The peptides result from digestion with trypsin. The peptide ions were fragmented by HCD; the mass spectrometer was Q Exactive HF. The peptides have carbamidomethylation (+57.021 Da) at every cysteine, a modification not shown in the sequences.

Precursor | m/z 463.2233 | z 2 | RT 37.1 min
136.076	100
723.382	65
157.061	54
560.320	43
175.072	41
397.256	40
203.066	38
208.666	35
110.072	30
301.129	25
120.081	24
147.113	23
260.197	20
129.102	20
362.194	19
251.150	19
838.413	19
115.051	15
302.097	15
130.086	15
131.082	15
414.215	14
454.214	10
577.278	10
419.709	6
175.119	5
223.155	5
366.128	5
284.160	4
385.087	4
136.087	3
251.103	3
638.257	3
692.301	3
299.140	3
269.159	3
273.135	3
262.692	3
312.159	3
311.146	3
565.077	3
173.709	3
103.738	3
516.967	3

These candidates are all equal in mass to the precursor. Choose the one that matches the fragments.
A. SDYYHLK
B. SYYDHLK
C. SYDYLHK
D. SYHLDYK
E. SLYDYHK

A = SDYYHLK.

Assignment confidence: very high, 99%
Annotation: 110.072 (imm H) | 129.102 (y1-H2O) | 130.086 (y1-NH3) | 136.076 (imm Y) | 147.113 (y1) | 175.072 (a2) | 203.066 (b2) | 223.155 (int. HL-CO) | 251.150 (int. HL) | 260.197 (y2) | 273.135 (int. YH-CO) | 301.129 (int. YH) | 362.194 (y5++) | 366.128 (b3) | 397.256 (y3) | 414.215 (int. YHL) | 419.709 (y6++) | 560.320 (y4) | 577.278 (int. YYHL) | 723.382 (y5) | 838.413 (y6)